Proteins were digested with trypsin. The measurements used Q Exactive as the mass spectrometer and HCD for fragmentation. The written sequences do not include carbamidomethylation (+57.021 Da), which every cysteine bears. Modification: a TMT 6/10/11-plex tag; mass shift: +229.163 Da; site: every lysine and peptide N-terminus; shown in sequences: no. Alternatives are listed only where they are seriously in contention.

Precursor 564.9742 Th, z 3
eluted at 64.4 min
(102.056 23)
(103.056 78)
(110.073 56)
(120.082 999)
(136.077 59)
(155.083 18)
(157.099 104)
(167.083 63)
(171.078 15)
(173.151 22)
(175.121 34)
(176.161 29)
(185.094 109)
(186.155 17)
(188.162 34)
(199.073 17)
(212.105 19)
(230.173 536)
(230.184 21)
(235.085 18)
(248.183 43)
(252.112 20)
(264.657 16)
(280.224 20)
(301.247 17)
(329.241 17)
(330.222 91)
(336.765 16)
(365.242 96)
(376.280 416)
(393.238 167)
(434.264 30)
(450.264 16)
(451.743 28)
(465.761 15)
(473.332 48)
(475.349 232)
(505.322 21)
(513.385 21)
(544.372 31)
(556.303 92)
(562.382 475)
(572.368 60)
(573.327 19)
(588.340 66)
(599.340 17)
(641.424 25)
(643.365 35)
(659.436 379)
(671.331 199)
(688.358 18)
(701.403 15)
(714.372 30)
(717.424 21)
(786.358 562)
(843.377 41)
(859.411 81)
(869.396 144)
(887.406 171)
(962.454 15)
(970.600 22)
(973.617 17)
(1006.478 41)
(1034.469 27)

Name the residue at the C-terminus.
Lysine, i.e. K.

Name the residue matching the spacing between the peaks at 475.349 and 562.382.
The step is 87.033; serine (S) has residue mass 87.032 and matches it.

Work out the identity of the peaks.
y1 +K (376.28) | y2 +V (475.35) | y3 +S (562.38) | y4 +P (659.44) | y4++ (330.22) | b1 +Y (393.24) | b2 +Y (556.30) | b3 +D (671.33) | b4 +D (786.36) | b5 +T (887.41) | b6 +F (1034.47) | y3-H2O (544.37) | y4-H2O (641.42) | b5-H2O (869.40) | a1 (365.24) | a5 (859.41) | a6 (1006.48) | internal PS-CO (157.10) | internal PS-H2O (167.08) | internal PS (185.09) | Imm-F (120.08) | Imm-Y (136.08) | tag ion (230.17)

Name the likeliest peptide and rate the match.
  YYDDTFPSVK, confident

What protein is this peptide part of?
Coatomer subunit zeta-2 (Copz2, Q9JHH9, Mus musculus), residues 58 to 67.